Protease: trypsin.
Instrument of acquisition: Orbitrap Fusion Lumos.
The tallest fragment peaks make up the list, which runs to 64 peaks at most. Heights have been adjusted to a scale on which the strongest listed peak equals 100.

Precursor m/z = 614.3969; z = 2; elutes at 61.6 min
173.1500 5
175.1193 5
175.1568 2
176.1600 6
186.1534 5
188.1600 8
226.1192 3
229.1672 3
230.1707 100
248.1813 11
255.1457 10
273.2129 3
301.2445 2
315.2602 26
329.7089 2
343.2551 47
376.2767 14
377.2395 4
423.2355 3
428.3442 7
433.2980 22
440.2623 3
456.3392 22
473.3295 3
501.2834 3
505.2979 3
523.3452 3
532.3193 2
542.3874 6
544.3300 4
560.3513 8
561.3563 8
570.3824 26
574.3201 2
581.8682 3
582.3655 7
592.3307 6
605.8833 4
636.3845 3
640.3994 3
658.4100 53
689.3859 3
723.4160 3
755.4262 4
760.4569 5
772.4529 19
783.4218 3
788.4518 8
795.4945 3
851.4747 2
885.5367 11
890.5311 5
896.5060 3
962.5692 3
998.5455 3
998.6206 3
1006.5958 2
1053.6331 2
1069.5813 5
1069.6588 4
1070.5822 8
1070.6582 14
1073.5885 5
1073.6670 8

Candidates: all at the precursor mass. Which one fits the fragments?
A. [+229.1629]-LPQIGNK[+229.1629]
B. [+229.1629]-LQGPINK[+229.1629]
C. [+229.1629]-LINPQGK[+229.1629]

Candidate C, [+229.1629]-LINPQGK[+229.1629]. Matches among the b and y ions: 3 for A, 3 for B and 11 for C.

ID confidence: 99%
Fragment ions: 226.1192 int PQ, 230.1707 whole tag, 315.2602 a1, 329.7089 y4++, 343.2551 b1, 376.2767 y1, 428.3442 a2, 433.2980 y2, 456.3392 b2, 542.3874 a3, 544.3300 y3-NH3, 561.3563 y3, 570.3824 b3, 605.8833 precursor-NH3++, 640.3994 y4-H2O, 658.4100 y4, 755.4262 y5-NH3, 772.4529 y5, 795.4945 b5, 885.5367 y6